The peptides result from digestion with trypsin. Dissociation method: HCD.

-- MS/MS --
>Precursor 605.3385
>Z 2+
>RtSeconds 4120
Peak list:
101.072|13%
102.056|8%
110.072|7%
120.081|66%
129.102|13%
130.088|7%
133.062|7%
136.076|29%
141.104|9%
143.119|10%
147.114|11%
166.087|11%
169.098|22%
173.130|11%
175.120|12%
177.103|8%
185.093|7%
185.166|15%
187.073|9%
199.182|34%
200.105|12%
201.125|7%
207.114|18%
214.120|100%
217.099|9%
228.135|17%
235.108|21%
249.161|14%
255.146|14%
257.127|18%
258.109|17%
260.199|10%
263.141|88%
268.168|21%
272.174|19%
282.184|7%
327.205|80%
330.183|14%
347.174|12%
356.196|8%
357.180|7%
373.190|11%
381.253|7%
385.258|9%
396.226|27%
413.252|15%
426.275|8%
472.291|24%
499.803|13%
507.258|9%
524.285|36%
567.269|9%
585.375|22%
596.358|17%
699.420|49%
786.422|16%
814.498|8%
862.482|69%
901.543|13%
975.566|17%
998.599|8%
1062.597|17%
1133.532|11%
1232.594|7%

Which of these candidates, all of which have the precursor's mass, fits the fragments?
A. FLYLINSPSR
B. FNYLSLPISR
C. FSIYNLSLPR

C.

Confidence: 0.99
Marked peaks:
y(1): 175.120
y(2): 272.174
y(3): 385.258
y(4): 472.291
y(5): 585.375
y(6): 699.420
y(7): 862.482
y(8): 975.566
y(9): 1062.597
b(2): 235.108
y(2)-NH3: 255.146
b(2)-H2O: 217.099
b(3)-H2O: 330.183
a(2): 207.114
immonium F: 120.081
immonium Y: 136.076